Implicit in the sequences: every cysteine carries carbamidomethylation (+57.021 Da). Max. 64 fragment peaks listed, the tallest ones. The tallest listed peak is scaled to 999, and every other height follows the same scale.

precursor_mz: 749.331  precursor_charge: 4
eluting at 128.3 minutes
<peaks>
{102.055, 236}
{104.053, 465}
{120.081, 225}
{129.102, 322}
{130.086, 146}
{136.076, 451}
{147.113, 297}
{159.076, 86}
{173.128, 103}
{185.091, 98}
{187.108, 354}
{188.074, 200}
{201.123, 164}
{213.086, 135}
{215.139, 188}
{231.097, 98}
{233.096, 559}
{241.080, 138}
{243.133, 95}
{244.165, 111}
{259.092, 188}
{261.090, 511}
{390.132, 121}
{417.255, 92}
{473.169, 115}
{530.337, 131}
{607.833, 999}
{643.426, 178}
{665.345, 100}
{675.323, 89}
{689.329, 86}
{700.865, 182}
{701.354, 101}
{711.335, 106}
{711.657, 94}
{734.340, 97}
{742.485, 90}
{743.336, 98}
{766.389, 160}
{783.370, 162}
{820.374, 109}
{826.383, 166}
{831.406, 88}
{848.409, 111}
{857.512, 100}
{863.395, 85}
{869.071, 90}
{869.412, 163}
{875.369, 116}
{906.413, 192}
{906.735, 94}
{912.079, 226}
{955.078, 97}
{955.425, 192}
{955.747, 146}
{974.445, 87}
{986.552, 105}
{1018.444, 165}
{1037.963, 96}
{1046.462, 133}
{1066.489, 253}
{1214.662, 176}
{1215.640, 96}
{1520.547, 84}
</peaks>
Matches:
1) MEEEEGAKGEDEEMADPMEDVIIRNK 0.99
Molecular formula: C121H196N32O50S3
Calculated mass: 2993.2940 Da
Bond coverage: 14 of 25
Taxon: Homo sapiens
Precursor neutral mass: 2993.295 Da
Fragment assignments: [(147.113, "y1"), (417.255, "y3"), (530.337, "y4"), (643.426, "y5"), (742.485, "y6"), (857.512, "y7"), (986.552, "y8"), (1214.662, "y10"), (607.833, "y10^2+"), (665.345, "y11^2+"), (700.865, "y12^2+"), (766.389, "y13^2+"), (869.071, "y23^3+"), (912.079, "y24^3+"), (955.078, "y25^3+"), (261.090, "b2"), (390.132, "b3"), (129.102, "y1-18"), (130.086, "y1-17"), (233.096, "a2"), (185.091, "internal DP-28"), (213.086, "internal DP"), (231.097, "internal EE-28"), (241.080, "internal EE-18"), (259.092, "internal EE"), (473.169, "internal DPME"), (102.055, "immonium E"), (104.053, "immonium M"), (869.412, "y23^3+ M+1")]

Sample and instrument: The origin of the sample is Homo sapiens. Experimental condition: material: colorectal tissue, microdissected cells (FFPE); clinical group: adenoma. Digested with trypsin. The method of fragmentation was HCD.